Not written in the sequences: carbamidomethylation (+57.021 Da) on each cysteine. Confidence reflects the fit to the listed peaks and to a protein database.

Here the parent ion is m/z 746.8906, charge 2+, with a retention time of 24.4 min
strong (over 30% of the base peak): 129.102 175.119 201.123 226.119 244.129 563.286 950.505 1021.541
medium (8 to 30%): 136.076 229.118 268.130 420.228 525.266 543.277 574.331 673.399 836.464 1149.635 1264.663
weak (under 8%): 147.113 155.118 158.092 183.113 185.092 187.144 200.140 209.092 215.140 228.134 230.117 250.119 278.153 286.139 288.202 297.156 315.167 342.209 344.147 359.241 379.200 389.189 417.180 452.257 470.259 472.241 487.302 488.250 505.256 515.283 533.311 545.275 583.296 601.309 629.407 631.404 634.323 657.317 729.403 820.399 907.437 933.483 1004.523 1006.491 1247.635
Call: DIDKANYVSQALR
Reliability: 99%
Molecular formula: C64H105N19O22
Explained intensity: 59%
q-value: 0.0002
Taxon: Gallus gallus
Measured neutral mass: 1491.767 Da
Assigned peaks:
175.119,y1+
288.202,y2+
359.241,y3+
487.302,y4+
574.331,y5+
673.399,y6+
836.464,y7+
950.505,y8+
1021.541,y9+
1149.635,y10+
1264.663,y11+
229.118,b2+
344.147,b3+
472.241,b4+
543.277,b5+
657.317,b6+
1006.491,b9+
158.092,y1-NH3+
342.209,y3-NH3+
933.483,y8-NH3+
1004.523,y9-NH3+
1247.635,y11-NH3+
525.266,b5-H2O+
201.123,a2+
515.283,a5+
200.140,internal-KA
244.129,internal-DK
315.167,internal-DKA
136.076,immonium Y

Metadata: The material is from Gallus gallus. Conditions of this sample: material: enrichment culture cell pellet from caecal digesta; treatment: 13C-labelled myo-inositol, 1 mM; dose: 1 mM; time: 8 hour incubation; medium: anaerobic minimal medium, 39 °C. Digested with trypsin. Instrument: Q Exactive HF, HCD.